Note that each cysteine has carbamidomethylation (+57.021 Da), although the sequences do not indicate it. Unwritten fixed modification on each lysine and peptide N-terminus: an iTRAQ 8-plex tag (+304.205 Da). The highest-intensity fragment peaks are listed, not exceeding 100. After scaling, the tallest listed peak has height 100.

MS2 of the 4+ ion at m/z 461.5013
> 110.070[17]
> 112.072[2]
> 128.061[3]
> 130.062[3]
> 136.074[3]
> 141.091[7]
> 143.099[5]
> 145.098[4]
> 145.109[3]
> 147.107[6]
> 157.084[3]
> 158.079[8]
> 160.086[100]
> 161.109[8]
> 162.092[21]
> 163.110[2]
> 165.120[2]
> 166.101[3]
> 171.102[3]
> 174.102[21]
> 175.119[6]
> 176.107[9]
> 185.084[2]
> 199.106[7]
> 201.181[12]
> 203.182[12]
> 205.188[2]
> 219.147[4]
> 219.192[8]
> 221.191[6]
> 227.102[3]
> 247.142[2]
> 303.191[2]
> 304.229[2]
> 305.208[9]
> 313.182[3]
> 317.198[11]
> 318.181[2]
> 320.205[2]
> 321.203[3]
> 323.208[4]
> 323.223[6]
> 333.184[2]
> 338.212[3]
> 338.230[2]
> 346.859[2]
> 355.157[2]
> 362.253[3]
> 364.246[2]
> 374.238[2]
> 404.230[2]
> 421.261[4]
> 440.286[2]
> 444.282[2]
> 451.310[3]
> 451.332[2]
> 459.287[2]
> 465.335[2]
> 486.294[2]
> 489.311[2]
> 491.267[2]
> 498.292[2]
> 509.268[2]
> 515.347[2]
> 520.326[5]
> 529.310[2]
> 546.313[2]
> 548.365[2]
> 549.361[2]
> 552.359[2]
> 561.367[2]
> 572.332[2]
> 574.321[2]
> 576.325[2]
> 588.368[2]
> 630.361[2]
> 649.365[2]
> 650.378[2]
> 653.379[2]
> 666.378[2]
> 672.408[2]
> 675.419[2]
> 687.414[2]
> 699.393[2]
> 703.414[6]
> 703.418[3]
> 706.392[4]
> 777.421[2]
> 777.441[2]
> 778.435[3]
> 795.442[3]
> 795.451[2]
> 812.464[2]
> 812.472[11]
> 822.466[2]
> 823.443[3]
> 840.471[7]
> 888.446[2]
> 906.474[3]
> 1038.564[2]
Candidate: RQNHPEAGEVFVR - 90%
Modifications: only the fixed ones
Molecular formula: C73[13C]7H127N26[15N]O23
Monoisotopic mass: 1841.9803 Da
Precursor mass error: -2.3 ppm
Cleavages seen: 9 of 12
Measured neutral mass: 1841.976 Da
Order taken from the database: R1-N3, F11-V12
Peak assignments:
110.070,imm H
840.471,b4
175.119,y1
703.414,b3
520.326,y4
421.261,y3
706.392,y6
906.474,y8
823.443,b4-NH3
313.182,b5+++
561.367,a2
777.421,y7
675.419,a3
822.466,b4-H2O
404.230,y3-NH3
888.446,y8-H2O
649.365,y5

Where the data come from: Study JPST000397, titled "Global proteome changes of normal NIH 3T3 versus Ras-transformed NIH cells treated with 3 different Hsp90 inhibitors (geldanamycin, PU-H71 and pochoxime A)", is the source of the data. The biological source of the sample is Mus musculus. Conditions of this sample: material: cultured fibroblast cells; time: 24 h treatment; medium: DMEM with 10% fetal bovine serum; mixed in run: normal NIH-3T3 and Ras-transformed NIH-3T3 cells treated with vehicle (DMSO), geldanamycin, PU-H71 or pochoxime A. Digestion of the proteins employed trypsin. Recorded on TripleTOF 5600.